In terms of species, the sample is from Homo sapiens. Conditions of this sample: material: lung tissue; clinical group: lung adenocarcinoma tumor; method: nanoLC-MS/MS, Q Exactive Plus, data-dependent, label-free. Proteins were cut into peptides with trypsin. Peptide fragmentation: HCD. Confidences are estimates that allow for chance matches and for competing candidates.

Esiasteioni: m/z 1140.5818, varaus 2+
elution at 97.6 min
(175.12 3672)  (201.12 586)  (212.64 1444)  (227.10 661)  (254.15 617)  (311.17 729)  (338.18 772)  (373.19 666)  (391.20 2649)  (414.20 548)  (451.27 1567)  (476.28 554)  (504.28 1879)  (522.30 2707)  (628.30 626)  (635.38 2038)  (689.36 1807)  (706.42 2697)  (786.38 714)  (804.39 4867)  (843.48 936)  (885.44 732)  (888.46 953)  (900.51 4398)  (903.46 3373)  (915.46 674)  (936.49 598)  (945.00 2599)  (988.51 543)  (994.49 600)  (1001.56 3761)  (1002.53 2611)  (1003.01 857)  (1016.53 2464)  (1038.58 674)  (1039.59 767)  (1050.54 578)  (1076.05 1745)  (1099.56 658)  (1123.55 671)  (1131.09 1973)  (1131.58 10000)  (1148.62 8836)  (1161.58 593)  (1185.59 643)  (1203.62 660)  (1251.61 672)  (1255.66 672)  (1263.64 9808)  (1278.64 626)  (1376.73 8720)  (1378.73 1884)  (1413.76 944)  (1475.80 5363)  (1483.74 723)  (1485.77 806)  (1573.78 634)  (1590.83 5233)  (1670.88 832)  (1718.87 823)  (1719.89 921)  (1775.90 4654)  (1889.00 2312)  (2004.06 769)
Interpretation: KFDLGQDVIDFTGHALALYR with an M+1 precursor - 90%
Molecular formula: C105H159N27O30; Explained intensity: 84%; Bond coverage: 19 of 19; Measured neutral mass: 2279.149 Da (M+1 peak); Residues whose order the peaks leave open: none
Annotation: 175.12 -> y1; 338.18 -> y2; 373.19 -> b3-18; 391.20 -> b3; 414.20 -> int(DLGQ); 451.27 -> y3; 476.28 -> a4; 504.28 -> b4; 522.30 -> y4; 635.38 -> y5; 689.36 -> b6; 706.42 -> y6; 786.38 -> b7-18; 804.39 -> b7; 843.48 -> y7; 885.44 -> b8-18; 888.46 -> y16^2; 900.51 -> y8; 903.46 -> b8; 936.49 -> y17-17^2; 945.00 -> y17^2; 1001.56 -> y9; 1002.53 -> y18^2; 1016.53 -> b9; 1076.05 -> y19^2; 1131.09 -> precursor-18^2; 1131.58 -> b10; 1148.62 -> y10; 1263.64 -> y11; 1278.64 -> b11; 1376.73 -> y12; 1475.80 -> y13; 1573.78 -> b14; 1590.83 -> y14; 1718.87 -> y15; 1775.90 -> y16; 1889.00 -> y17